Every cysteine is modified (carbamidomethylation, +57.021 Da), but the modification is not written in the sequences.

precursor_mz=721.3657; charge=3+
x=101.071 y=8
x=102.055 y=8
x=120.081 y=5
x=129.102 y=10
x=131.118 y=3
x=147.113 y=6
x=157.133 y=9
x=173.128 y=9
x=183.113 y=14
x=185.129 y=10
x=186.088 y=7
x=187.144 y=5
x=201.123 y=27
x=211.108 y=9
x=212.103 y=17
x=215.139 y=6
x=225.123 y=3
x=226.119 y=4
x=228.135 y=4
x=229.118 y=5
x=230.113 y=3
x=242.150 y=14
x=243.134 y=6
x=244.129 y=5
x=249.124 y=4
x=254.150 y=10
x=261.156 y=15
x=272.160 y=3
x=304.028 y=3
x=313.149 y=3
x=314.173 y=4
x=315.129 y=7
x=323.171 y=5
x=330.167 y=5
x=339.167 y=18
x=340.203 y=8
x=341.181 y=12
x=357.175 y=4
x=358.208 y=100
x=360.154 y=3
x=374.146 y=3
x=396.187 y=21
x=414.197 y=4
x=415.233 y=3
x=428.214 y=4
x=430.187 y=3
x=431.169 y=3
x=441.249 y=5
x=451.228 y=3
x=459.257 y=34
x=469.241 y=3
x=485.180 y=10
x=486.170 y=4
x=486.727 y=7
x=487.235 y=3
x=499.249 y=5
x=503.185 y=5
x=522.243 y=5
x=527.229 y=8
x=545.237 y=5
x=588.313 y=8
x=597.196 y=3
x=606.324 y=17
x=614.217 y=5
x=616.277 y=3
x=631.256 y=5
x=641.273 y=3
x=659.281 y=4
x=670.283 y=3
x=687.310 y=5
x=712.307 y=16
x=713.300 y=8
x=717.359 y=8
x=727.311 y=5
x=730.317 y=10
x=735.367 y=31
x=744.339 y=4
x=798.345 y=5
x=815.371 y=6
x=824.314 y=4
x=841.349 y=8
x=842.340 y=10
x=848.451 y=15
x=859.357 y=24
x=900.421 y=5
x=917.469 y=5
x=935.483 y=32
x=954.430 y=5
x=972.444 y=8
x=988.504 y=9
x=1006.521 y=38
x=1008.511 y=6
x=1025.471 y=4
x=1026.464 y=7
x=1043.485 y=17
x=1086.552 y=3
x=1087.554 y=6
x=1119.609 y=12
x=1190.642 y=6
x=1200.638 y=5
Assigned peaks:
* 147.11 = y1 +K
* 261.16 = y2 +N
* 358.21 = y3 +P
* 459.26 = y4 +T
* 606.32 = y5 +F
* 735.37 = y6 +E
* 848.45 = y7 +L
* 935.48 = y8 +S
* 1006.52 = y9 +A
* 1119.61 = y10 +I
* 1190.64 = y11 +A
* 229.12 = b2 +EV
* 357.18 = b3 +Q
* 414.20 = b4 +G
* 545.24 = b5 +M
* 659.28 = b6 +N
* 730.32 = b7 +A
* 859.36 = b8 +E
* 972.44 = b9 +L
* 1043.49 = b10 +A
* 129.10 = y1-H2O
* 244.13 = y2-NH3
* 341.18 = y3-NH3
* 441.25 = y4-H2O
* 588.31 = y5-H2O
* 717.36 = y6-H2O
* 917.47 = y8-H2O
* 988.50 = y9-H2O
* 1008.51 = y19-NH3++
* 211.11 = b2-H2O
* 339.17 = b3-H2O
* 396.19 = b4-H2O
* 527.23 = b5-H2O
* 641.27 = b6-H2O
* 712.31 = b7-H2O
* 841.35 = b8-H2O
* 842.34 = b8-NH3
* 954.43 = b9-H2O
* 1025.47 = b10-H2O
* 1026.46 = b10-NH3
* 102.06 = a1
* 201.12 = a2
* 157.13 = int(LA-CO)
* 185.13 = int(LA)
* 186.09 = int(QG)
* 212.10 = int(PN)
* 215.14 = int(EL-CO)
* 225.12 = int(EL-H2O)
* 228.14 = int(VQ)
* 243.13 = int(EL)
* 249.12 = int(FT)
* 254.15 = int(IAS-H2O)
* 272.16 = int(IAS)
* 313.15 = int(TPN)
* 314.17 = int(AEL)
* 315.13 = int(NAE)
* 330.17 = int(SLE)
* 374.15 = int(GMNA)
* 428.21 = int(NAEL)
* 431.17 = int(QGMN)
* 101.07 = imm. Q
* 120.08 = imm. F
Proposed peptides: {"EVQGMNAELAIASLEFTPNK": "99%"}
Elemental formula: C94H152N24O32S
Precursor mass error: +1.3 ppm
Cleavages seen: 18 of 19
Organism: Helicobacter cinaedi
Residues the ladder does not order: E1-V2

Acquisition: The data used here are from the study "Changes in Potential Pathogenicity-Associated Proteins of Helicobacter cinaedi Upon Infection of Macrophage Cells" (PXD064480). This one is from Helicobacter cinaedi CCUG 18818 = ATCC BAA-847. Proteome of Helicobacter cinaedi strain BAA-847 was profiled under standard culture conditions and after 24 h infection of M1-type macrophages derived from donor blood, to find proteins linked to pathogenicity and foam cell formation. Proteins were proteolysed with trypsin. Tandem mass spectra were obtained on Q Exactive HF.